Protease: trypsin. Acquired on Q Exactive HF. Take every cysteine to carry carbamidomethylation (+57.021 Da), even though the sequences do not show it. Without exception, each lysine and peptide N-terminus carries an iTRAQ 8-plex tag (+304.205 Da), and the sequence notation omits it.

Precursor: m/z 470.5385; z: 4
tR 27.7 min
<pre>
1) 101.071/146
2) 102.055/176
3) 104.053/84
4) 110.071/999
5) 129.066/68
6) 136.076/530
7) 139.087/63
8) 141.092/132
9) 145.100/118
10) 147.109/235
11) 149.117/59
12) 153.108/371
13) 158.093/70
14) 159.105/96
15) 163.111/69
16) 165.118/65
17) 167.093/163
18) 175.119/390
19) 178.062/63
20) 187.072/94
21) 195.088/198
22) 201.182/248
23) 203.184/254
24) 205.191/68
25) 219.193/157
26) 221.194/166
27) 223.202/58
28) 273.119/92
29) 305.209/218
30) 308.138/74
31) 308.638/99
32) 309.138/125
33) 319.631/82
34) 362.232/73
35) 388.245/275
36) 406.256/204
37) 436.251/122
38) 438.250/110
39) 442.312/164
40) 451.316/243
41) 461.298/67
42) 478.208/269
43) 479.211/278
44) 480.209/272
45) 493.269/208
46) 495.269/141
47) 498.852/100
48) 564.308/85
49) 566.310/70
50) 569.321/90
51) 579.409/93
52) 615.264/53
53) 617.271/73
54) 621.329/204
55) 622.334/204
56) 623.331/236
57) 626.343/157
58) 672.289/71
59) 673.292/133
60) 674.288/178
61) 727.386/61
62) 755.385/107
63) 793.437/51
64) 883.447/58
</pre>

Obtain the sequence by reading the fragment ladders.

The precursor, m/z 470.5385 with charge state 4+, has neutral mass 1878.125 Da.

b series from the N-terminal end, starting value H+ (1.007):
b1 406.256: +405.249 = T with the terminal +304.21
b2 569.321: +163.065 = Y
b3 626.343: +57.022 = G
b4 755.385: +129.042 = E
b5 883.447: +128.062 = Q
Difference between MH+ less water and the last b ion: 977.67 = unidentified residues

Result: TYGEQ<gap 977.67>, incomplete where a mass is shown.

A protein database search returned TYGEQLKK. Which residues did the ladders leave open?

The gap of 977.67 is LK[iTRAQ8plex]K[iTRAQ8plex], calculated 977.685.
Peptide mass: 1878.134 Da (calculated).

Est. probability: 99%
Assignments: imm(Q) (101.071), imm(E) (102.055), imm(Y) (136.076), cleaved tag (305.209), b1 (406.256), y2²⁺ (442.312), y1 (451.316), y3²⁺ (498.852), b2 (569.321), b3 (626.343), a4 (727.386), b4 (755.385), b5 (883.447)
Probable second peptide in the scan: MGAGLGHGMDR, 3+, precursor 469.24. Ions: y1 (175.119), y4 (478.208), b2 (493.269), b3 (564.308), y5 (615.264), b4 (621.329), y6 (672.289)